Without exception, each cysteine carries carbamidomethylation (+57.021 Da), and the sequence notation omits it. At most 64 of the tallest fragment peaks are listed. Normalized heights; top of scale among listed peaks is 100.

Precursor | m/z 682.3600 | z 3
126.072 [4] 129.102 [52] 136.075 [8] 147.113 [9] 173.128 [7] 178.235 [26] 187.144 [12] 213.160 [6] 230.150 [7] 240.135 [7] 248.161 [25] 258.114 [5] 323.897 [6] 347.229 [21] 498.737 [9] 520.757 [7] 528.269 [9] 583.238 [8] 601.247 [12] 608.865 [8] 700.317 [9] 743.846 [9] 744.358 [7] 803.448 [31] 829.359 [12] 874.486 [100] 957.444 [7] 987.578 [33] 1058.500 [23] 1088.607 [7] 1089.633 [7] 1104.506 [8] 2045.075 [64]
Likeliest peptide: [Acetyl]-ADDKEVEKTIAEDLVVTK [99%]
Modified residues: acetylation on the N-terminus; Chemical formula: C88H149N21O34; Calculated monoisotopic mass: 2044.0576 Da; Intensity explained: 79%; Bond coverage: 11 of 17; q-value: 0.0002; Precursor neutral mass: 2044.058 Da
Fragment matches:
- y1, 147.113
- y2, 248.161
- y3, 347.229
- y7, 803.448
- y8, 874.486
- y9, 987.578
- y10, 1088.607
- y11++, 608.865
- b5, 601.247
- b6, 700.317
- b7, 829.359
- b8, 957.444
- b9, 1058.500
- b13++, 743.846
- y1-H2O, 129.102
- y2-H2O, 230.150
- b5-H2O, 583.238
- b9-H2O++, 520.757
- prec, 2045.075
- internal LV, 213.160

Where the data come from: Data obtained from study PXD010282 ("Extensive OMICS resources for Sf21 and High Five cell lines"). The study covers Spodoptera frugiperda and Trichoplusia ni. Digestion protease: trypsin. These are deconvoluted peaks, so an ion of higher charge, the precursor included, can appear at its 1+ m/z.